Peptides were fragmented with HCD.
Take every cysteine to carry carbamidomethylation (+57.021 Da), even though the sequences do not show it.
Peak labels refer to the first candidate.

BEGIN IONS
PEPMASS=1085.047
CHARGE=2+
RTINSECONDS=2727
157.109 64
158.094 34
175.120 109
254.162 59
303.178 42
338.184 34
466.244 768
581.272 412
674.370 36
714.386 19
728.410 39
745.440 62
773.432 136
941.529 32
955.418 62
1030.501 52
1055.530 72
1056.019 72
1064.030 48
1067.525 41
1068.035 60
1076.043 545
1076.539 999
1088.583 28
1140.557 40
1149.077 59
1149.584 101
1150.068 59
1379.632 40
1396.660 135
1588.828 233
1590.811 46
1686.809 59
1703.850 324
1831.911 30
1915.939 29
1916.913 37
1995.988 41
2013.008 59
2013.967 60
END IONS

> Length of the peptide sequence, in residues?
20 residues in total.

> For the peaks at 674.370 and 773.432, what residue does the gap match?
Gap 99.062: valine (V), residue mass 99.068.

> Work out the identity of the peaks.
175.12 -> y1, 303.18 -> y3, 466.24 -> y4, 581.27 -> y5, 1396.66 -> y13, 1915.94 -> y18, 2013.01 -> y19, 254.16 -> b2, 674.37 -> b6, 773.43 -> b7, 941.53 -> b9, 1088.58 -> b10, 1588.83 -> b15, 1703.85 -> b16, 157.11 -> y1-H2O, 158.09 -> y1-NH3, 1379.63 -> y13-NH3, 1995.99 -> y19-NH3, 728.41 -> b14-H2O^2+, 1686.81 -> b16-NH3, 745.44 -> a7, 1076.04 -> prec-H2O^2+, 1076.54 -> prec-NH3^2+

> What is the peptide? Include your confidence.
RPYSVAVPAFSQGLDDYGAR
Reliability: 0.99
Alternatives: n/a

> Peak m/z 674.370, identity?
m/z 674.370 is due to b6, that is, the first 6 residues (RPYSVA), charge 1+.

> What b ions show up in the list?
b2, b6, b7, b9, b10, b15 and b16.

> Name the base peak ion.
The signal at m/z 1076.539 is annotated prec-NH3^2+: the whole peptide after loss of ammonia.